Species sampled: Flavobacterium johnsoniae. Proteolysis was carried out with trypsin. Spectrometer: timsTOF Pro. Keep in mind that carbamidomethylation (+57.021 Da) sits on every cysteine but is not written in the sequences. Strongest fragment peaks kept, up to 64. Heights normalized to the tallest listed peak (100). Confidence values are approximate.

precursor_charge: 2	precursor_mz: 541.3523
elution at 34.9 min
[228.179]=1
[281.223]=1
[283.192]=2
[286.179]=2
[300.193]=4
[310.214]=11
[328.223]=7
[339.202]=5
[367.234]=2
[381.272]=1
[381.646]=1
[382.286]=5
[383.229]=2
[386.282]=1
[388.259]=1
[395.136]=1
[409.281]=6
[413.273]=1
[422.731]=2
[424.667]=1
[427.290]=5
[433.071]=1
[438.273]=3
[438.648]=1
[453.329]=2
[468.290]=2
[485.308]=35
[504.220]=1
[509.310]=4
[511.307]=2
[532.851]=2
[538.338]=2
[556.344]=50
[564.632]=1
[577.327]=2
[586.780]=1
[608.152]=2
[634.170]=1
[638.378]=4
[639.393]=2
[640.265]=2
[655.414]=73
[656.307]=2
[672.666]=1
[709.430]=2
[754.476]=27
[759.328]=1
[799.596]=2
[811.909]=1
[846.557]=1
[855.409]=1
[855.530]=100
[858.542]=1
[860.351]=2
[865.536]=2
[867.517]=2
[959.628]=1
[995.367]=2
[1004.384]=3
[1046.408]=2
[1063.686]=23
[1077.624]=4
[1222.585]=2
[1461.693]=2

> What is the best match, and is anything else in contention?
LITVVAPAVAK
Chance of being right: 0.99

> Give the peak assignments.
y4 = 388.259, y5 = 485.308, y6 = 556.344, y7 = 655.414, y8 = 754.476, y9 = 855.530, b3 = 328.223, b4 = 427.290, y3-NH3 = 300.193, b3-H2O = 310.214, b4-H2O = 409.281, int(VAPA) = 339.202, int(VVAP) = 367.234, int(ITVV) = 413.273

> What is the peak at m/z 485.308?
m/z 485.308: y5, the last 5 residues (PAVAK), charge 1+.

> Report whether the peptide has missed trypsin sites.
Count: 0.

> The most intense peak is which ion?
That's y9 at m/z 855.530, in other words the last 9 residues (TVVAPAVAK), charge 1+.